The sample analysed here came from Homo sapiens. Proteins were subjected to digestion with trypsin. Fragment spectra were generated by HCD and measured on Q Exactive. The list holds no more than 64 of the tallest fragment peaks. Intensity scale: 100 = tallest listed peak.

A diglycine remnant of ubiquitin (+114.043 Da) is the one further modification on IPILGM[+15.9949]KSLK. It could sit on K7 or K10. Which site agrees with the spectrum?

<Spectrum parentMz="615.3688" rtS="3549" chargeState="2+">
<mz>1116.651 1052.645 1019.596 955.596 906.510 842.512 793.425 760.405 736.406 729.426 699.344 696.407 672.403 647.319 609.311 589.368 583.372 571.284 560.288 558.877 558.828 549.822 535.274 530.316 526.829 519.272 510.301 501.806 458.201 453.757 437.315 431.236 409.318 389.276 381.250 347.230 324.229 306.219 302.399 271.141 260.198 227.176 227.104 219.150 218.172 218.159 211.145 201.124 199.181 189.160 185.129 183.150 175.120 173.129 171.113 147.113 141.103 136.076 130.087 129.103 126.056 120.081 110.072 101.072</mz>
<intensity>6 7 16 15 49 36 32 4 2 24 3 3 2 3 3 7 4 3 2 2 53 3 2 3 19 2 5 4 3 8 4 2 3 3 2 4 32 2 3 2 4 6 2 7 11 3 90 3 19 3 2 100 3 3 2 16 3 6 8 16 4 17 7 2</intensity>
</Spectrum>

y1 at 147.113, y2 at 260.198 and y3 at 347.230 will fit K7 but will not fit K10. The site is K7, that is, IPILGM[+15.9949]K[+114.0429]SLK.

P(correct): 99%
Ions assigned:
| m/z | ion |
|---|---|
| 129.103 | y1-H2O |
| 130.087 | y1-NH3 |
| 147.113 | y1 |
| 171.113 | LG internal |
| 173.129 | SL-CO internal |
| 183.150 | a2 |
| 199.181 | IL-CO internal |
| 201.124 | SL internal |
| 211.145 | b2 |
| 227.176 | IL internal |
| 260.198 | y2 |
| 306.219 | b3-H2O |
| 324.229 | b3 |
| 347.230 | y3 |
| 381.250 | PILG internal |
| 409.318 | a4 |
| 431.236 | ILGM[+15.9949] internal |
| 437.315 | b4 |
| 453.757 | y7++ |
| 510.301 | y8++ |
| 526.829 | y9-CH4SO++ |
| 549.822 | y9-H2O++ |
| 558.828 | y9++ |
| 560.288 | LGM[+15.9949]K[+114.0429] internal |
| 583.372 | prec-CH4SO++ |
| 589.368 | y4 |
| 672.403 | y5-CH4SO |
| 729.426 | y6-CH4SO |
| 736.406 | y5 |
| 793.425 | y6 |
| 842.512 | y7-CH4SO |
| 906.510 | y7 |
| 955.596 | y8-CH4SO |
| 1019.596 | y8 |
| 1052.645 | y9-CH4SO |
| 1116.651 | y9 |